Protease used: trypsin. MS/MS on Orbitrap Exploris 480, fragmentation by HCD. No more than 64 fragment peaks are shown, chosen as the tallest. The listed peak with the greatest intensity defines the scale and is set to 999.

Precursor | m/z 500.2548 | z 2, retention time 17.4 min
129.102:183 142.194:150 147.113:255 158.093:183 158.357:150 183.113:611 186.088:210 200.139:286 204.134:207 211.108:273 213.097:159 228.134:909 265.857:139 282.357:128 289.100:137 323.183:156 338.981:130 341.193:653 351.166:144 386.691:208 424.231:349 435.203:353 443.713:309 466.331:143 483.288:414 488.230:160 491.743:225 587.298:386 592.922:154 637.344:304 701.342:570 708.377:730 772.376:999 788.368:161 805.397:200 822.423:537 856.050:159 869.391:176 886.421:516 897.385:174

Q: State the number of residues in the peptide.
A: A total of 9 residues.

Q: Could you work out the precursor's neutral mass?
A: Applying (m/z − 1.00728) × 2 yields 998.495 Da.

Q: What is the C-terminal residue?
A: Residue: lysine (K).

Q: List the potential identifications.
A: LNANVM[Oxidation]HGK (near certain)

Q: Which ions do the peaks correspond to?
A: 129.102 y1-H2O; 147.113 y1; 158.093 NA-CO internal; 186.088 NA internal; 200.139 a2; 204.134 y2; 211.108 b2-NH3; 228.134 b2; 323.183 y3-H2O; 341.193 y3; 386.691 y7++; 424.231 y4-CH4SO; 435.203 y8-NH3++; 443.713 y8++; 488.230 y4; 491.743 precursor-NH3++; 587.298 y5; 637.344 y6-CH4SO; 701.342 y6; 708.377 y7-CH4SO; 772.376 y7; 822.423 y8-CH4SO; 869.391 y8-NH3; 886.421 y8

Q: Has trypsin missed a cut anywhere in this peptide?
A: No.

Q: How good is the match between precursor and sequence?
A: Taking 500.2557 as the calculated m/z, the error equals -1.7 ppm.

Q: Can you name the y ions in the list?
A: y1, y2, y3, y4, y5, y6, y7 and y8.